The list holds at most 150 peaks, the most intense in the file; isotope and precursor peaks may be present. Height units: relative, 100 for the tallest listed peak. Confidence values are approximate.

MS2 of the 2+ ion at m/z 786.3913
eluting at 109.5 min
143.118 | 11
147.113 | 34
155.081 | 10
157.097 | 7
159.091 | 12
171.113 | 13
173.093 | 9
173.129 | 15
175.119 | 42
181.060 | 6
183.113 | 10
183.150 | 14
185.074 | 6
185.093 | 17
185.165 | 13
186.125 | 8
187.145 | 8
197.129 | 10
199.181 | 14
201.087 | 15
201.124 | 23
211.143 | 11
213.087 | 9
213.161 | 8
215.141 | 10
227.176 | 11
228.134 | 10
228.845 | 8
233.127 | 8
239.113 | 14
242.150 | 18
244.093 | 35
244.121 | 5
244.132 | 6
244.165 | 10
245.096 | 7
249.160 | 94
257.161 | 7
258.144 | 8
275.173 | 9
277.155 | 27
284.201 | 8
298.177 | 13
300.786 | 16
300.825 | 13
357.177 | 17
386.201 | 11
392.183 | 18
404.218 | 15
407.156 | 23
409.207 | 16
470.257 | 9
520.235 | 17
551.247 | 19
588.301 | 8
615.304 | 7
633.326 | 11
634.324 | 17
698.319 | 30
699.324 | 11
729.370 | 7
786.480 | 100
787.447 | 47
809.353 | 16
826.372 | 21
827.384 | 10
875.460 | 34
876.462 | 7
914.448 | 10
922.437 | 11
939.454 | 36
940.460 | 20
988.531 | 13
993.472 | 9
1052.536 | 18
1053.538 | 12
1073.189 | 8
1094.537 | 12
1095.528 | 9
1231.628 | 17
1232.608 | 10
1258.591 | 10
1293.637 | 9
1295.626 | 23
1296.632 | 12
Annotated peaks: 147.113 = y1, 249.160 = a2, 257.161 = y2-H2O, 258.144 = y2-NH3, 275.173 = y2, 277.155 = b2, 357.177 = int DQL, 386.201 = y3-H2O, 392.183 = b3, 404.218 = y3, 407.156 = int YDQ, 470.257 = int DQLL, 520.235 = b4, 551.247 = y4, 615.304 = b5-H2O, 633.326 = b5, 698.319 = y5, 699.324 = y5 isotope, 729.370 = b6-NH3, 809.353 = y6-NH3, 826.372 = y6, 875.460 = y7-CH4SO, 876.462 = y7-CH4SO isotope, 922.437 = y7-NH3, 939.454 = y7, 940.460 = y7 isotope, 1052.536 = y8, 1053.538 = y8 isotope, 1231.628 = y10-CH4SO, 1295.626 = y10, 1296.632 = y10 isotope
Proposed peptide: LYDQLLQFM[+15.9949]EQK, probability 0.99
Explained intensity: 44%; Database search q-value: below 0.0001; Protein: Acyl-CoA dehydrogenase family, member 10 (Acad10, A0ABZ3NNP8); Protein's organism: Rattus norvegicus; Precursor neutral mass: 1570.768 Da

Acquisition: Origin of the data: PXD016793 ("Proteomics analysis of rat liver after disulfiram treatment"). In terms of species, the sample is from Rattus norvegicus. Sample conditions: strain: Sprague-Dawley; material: liver; treatment: disulfiram; dose: 100 mg/kg body weight; medium: standard diet; time: 12 weeks. Enzyme: trypsin. Precursors were fragmented using HCD; instrument: Q Exactive.